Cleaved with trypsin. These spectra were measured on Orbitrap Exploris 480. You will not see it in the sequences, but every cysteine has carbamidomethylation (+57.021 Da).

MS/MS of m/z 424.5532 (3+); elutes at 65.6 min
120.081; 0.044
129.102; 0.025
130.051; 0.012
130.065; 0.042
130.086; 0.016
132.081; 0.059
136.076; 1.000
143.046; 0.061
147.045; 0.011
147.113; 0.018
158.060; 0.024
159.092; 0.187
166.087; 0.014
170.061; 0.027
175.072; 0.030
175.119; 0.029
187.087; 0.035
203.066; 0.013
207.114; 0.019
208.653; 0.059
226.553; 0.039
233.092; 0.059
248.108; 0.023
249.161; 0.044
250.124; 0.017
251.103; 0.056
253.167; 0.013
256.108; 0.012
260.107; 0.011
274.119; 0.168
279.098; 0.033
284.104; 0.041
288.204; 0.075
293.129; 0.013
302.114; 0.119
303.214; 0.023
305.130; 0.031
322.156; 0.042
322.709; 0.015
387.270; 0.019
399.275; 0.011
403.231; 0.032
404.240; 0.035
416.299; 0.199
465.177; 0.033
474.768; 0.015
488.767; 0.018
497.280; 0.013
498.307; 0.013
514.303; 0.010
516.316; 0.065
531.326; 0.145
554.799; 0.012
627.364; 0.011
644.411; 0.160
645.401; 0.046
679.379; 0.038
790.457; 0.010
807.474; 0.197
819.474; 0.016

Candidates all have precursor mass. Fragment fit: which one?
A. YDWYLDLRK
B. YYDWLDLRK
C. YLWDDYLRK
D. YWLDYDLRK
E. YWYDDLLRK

A = YDWYLDLRK. A count of matched b and y ions gives 13 for A, 8 for B, 5 for C, 6 for D and 7 for E.

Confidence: almost certain, 99%
Fragment annotation:
129.102 → y1-18
130.086 → y1-17
136.076 → imm Y
147.113 → y1
159.092 → imm W
208.653 → y3(2+)
251.103 → a2
274.119 → int. DW-28
279.098 → b2
302.114 → int. DW
303.214 → y2
322.709 → y5(2+)
399.275 → y3-17
404.240 → y6(2+)
416.299 → y3
465.177 → b3
488.767 → y7-17(2+)
497.280 → y7(2+)
498.307 → int. LDLR
514.303 → y4-17
531.326 → y4
554.799 → y8(2+)
644.411 → y5
807.474 → y6